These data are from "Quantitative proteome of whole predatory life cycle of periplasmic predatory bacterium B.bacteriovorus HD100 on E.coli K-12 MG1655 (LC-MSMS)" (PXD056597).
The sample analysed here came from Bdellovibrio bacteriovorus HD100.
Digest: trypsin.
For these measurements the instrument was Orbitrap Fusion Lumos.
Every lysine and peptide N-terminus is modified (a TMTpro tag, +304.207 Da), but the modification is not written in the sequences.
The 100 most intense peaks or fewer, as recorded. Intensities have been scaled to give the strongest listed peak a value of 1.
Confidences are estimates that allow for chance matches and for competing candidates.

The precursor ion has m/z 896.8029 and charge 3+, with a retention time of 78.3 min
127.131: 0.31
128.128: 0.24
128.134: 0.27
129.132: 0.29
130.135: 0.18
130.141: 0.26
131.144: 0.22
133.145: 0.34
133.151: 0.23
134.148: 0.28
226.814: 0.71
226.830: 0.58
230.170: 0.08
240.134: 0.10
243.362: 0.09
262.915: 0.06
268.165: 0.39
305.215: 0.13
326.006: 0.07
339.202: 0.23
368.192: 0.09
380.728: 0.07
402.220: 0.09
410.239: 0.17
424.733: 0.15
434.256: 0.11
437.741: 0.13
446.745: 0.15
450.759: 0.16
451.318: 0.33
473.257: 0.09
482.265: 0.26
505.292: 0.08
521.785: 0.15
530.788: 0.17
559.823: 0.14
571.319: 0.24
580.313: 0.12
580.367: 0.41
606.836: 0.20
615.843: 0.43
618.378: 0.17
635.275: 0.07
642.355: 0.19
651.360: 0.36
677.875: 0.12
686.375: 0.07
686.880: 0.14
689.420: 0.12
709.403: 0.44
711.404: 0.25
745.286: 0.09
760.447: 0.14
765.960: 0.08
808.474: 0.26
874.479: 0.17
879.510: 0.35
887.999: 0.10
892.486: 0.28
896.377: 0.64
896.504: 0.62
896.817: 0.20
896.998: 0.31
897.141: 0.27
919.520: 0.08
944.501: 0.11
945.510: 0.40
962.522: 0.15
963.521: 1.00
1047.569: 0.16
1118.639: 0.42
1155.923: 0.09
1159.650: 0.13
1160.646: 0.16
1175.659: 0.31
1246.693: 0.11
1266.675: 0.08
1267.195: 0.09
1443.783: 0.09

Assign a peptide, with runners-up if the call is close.
#1 EALAATGELFQGYNAHMEK (prob. 0.99)

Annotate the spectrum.
y1 451.318 | y2 580.367 | y3 711.404 | y4 2+ 424.733 | b1 434.256 | b2 505.292 | b3 618.378 | b4 689.420 | b5 760.447 | b8 1047.569 | b9 1160.646 | cleaved tag 305.215 | reporter 127.131 | reporter 128.128 | reporter 128.134 | reporter 129.132 | reporter 130.135 | reporter 130.141 | reporter 131.144 | reporter 133.145 | reporter 133.151 | reporter 134.148